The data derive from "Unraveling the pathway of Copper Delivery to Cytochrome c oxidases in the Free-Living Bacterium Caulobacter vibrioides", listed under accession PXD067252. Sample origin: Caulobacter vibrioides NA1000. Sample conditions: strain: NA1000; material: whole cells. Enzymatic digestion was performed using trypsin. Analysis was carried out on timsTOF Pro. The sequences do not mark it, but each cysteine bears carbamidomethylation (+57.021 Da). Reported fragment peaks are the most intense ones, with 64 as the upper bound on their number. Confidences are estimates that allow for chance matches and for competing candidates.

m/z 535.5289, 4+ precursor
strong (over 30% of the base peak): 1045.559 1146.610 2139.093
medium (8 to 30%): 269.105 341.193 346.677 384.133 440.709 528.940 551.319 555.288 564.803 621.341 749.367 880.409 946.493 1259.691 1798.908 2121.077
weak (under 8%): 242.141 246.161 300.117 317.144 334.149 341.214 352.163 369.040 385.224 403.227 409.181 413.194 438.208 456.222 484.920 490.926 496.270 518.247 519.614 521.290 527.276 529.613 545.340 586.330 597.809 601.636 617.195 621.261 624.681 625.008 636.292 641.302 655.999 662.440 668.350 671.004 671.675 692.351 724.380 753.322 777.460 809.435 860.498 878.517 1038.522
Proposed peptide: HMDLRPPVVTIMGHVDHGK
Conf.: 99%
Other candidates: n/a
Modifications: none | Formula: C93H151N29O25S2 | Monoisotopic mass: 2138.0877 Da | Error: -0.6 ppm | Intensity explained: 71% | Bonds covered: 12 of 18 | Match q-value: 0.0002 | Protein: Translation initiation factor IF-2 (infB, Q9AC25) | Location: 502-520
Annotated peaks: 269.105 (b2), 341.193 (y3), 346.677 (y6^2+), 352.163 (int(HVD)), 384.133 (b3), 409.181 (int(GHVD)), 438.208 (y4-H2O), 440.709 (y8^2+), 456.222 (y4), 496.270 (y14^3+), 528.940 (b14^3+), 555.288 (y5), 564.803 (b10-H2O^2+), 621.341 (b11-H2O^2+), 636.292 (b5-NH3), 692.351 (y6), 724.380 (b13^2+), 749.367 (y7), 880.409 (y8), 946.493 (b8), 1045.559 (b9), 1146.610 (b10), 1259.691 (b11), 1798.908 (b16), 2139.093 (p)